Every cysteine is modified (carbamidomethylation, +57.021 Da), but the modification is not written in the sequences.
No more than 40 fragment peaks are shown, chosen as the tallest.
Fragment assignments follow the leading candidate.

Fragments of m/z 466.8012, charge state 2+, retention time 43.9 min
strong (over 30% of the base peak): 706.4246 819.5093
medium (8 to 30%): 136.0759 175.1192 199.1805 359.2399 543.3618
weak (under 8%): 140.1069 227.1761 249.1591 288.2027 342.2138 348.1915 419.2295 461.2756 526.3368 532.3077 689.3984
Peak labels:
imm. Y 136.0759
y(1) 175.1192
a(2) 199.1805
b(2) 227.1761
y(2) 288.2027
y(3)-NH3 342.2138
int YK[+56.0262] 348.1915
y(3) 359.2399
int YK[+56.0262]A 419.2295
int LYK[+56.0262] 461.2756
y(4)-NH3 526.3368
y(4) 543.3618
y(5)-NH3 689.3984
y(5) 706.4246
y(6) 819.5093
Putative IDs:
1. ILYK[+56.0262]AIR, probable
PTMs: propionylation on K4
Formula: C45H77N11O10
Error: +2.5 ppm
Intensity explained: 96%
Organism: Saccharomyces cerevisiae

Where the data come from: The sample comes from Saccharomyces cerevisiae. Histones extracted with acidified ethanol and processed by filter-aided sample preparation; peptides separated on home-made C18 column, 56-min acetonitrile gradient, Easy nLC-1000 with Q Exactive HF, data-dependent top-15 HCD. Protease: trypsin. The instrument in this experiment was Q Exactive HF.